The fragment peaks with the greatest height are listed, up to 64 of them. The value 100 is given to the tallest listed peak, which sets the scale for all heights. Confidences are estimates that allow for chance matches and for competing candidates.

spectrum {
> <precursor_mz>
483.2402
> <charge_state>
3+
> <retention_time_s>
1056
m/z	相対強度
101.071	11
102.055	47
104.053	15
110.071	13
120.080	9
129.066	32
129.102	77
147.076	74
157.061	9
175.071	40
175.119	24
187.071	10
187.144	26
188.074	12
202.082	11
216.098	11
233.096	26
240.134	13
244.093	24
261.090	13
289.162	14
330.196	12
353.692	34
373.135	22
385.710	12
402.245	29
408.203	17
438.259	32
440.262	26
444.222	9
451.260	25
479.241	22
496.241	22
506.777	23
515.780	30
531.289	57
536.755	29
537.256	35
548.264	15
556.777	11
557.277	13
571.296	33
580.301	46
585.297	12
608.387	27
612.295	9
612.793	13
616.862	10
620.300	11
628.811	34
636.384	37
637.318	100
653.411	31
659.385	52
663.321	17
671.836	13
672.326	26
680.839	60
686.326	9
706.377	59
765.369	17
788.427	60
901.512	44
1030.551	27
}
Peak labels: 175.119 is y1 +R; 289.162 is y2 +N; 402.245 is y3 +L; 531.289 is y4 +E; 659.385 is y5 +K; 330.196 is y5++; 788.427 is y6 +E; 901.512 is y7 +L; 451.260 is y7++; 1030.551 is y8 +E; 515.780 is y8++; 580.301 is y9++ +E; 637.318 is y10++ +N; 680.839 is y11++ +S; 175.071 is b2 +SS; 385.710 is y6-H2O++; 506.777 is y8-H2O++; 571.296 is y9-H2O++; 628.811 is y10-NH3++; 671.836 is y11-H2O++; 672.326 is y11-NH3++; 157.061 is b2-H2O; 147.076 is a2; 202.082 is internal-SN; 216.098 is internal-NE-CO; 244.093 is internal-NE; 373.135 is internal-NEE; 102.055 is Imm-E
Sequence: SSNEELEKELNR [confident, 99%]
Modifications: none; Molecular formula: C58H98N18O25; Calculated mass: 1446.6951 Da; Precursor error: +2.6 ppm; Explained intensity: 55%; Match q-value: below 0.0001; Taxon: Akkermansia muciniphila; Order not fixed by the main ion series: none

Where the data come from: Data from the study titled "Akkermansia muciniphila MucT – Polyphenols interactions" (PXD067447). The sample material stems from Akkermansia muciniphila ATCC BAA-835. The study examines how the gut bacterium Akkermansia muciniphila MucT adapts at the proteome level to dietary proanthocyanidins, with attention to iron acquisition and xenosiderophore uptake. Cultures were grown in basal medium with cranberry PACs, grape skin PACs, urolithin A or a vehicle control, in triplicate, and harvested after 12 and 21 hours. Sample conditions: strain: MucT (ATCC BAA-835); material: cells; medium: basal medium; treatment: vehicle control; time: 12 h. Proteins were digested with trypsin. Instrument = Orbitrap Exploris 480; fragmentation = HCD.